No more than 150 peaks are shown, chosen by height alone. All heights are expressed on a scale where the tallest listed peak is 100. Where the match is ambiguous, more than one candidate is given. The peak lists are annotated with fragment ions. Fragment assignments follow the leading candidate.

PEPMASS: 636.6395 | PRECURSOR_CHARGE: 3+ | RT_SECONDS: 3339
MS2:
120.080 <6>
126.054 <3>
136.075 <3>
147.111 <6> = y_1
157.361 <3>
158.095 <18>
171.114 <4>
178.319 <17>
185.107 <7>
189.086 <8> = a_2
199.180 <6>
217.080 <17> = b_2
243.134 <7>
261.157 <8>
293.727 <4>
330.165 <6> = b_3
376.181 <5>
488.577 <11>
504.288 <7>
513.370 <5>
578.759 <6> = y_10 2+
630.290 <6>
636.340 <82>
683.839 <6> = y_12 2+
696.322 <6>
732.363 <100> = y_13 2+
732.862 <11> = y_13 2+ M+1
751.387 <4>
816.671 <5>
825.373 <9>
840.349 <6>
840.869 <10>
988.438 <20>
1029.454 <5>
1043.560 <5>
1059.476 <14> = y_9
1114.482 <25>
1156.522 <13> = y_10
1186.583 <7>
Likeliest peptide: TDLDPPLPTHEDEVAMK - fairly high, 90%
Mods: none; Calculated mass: 1906.8982 Da; Precursor mass error: -0.8 ppm; Protein match: Acyl-protein thioesterase 1 (FGENESH: predicted gene_3.666, A0A0K3C9E5); Position in protein: 131-147; Taxon: Rhodotorula toruloides; Order not fixed by the main ion series: T1-D2, P6-L7, T9-M16

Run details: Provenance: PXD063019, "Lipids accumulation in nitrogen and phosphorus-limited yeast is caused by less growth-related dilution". Organisms in this study: Yarrowia lipolytica and Rhodotorula toruloides. Conditions of this sample: strain: IFO0880; material: cells; method: label-free data-dependent acquisition, Orbitrap Fusion Lumos. Digested with trypsin. The peptide ions were fragmented by HCD.